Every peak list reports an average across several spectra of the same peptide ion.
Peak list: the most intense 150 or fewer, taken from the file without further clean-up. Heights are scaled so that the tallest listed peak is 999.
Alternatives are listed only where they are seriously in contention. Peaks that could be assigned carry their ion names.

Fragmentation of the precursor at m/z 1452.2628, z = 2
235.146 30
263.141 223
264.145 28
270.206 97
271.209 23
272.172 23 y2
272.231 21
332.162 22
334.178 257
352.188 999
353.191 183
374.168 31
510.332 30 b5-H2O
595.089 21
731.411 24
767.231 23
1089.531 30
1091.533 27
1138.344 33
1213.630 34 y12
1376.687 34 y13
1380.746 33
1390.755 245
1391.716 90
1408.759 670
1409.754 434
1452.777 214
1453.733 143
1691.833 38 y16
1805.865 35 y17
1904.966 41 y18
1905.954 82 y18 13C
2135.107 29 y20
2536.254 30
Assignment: IITTVLQMVVNSIDYGLN(+0.98)VAEATNAPR (45%) / IITTVLQMVVNSIDYGLNVAEATN(+0.98)APR (45%)
Too few site-determining ions to place the modification firmly.
Protein's organism: Escherichia coli

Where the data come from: Sample organism: Escherichia coli. Frag. method: HCD.